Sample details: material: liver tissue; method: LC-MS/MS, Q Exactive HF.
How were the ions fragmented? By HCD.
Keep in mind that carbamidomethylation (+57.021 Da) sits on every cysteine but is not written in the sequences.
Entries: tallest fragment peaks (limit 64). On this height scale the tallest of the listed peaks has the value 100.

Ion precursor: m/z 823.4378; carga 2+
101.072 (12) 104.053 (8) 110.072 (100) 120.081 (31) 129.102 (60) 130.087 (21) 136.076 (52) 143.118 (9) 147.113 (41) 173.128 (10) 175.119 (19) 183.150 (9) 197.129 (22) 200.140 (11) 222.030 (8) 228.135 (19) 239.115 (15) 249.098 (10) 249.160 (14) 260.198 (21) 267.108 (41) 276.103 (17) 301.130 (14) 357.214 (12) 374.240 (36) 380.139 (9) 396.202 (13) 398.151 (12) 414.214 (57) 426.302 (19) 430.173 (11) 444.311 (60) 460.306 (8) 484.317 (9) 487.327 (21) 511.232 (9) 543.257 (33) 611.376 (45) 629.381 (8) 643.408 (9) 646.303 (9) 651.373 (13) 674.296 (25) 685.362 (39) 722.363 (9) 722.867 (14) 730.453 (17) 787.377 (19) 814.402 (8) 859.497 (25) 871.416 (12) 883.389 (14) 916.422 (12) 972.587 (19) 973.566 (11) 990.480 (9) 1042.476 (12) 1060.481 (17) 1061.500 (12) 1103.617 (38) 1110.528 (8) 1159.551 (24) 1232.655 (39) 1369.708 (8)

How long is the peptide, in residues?
It has 14 residues.

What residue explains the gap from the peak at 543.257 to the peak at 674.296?
The gap equals 131.039 and corresponds to methionine (M), which has a residue mass of 131.040.

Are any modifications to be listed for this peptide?
None to report.

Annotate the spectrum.
147.113 y1 | 260.198 y2 | 374.240 y3 | 487.327 y4 | 643.408 y6 | 730.453 y7 | 859.497 y8 | 972.587 y9 | 1103.617 y10 | 1232.655 y11 | 1369.708 y12 | 685.362 y12^2+ | 414.214 b3 | 543.257 b4 | 674.296 b5 | 787.377 b6 | 916.422 b7 | 1060.481 b9 | 1159.551 b10 | 129.102 y1-H2O | 130.087 y1-NH3 | 357.214 y3-NH3 | 396.202 b3-H2O | 1042.476 b9-H2O | 249.160 a2 | 646.303 a5 | 200.140 int. IN-CO | 228.135 int. IN | 239.115 int. HE-CO | 249.098 int. HE-H2O | 267.108 int. HE | 301.130 int. YH | 380.139 int. HEM-H2O | 398.151 int. HEM | 430.173 int. YHE | 511.232 int. HEMI | 104.053 Imm-M | 110.072 Imm-H | 136.076 Imm-Y

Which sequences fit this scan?
LYHEMIESGVINLK 0.99

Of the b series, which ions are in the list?
b3, b4, b5, b6, b7, b9 and b10.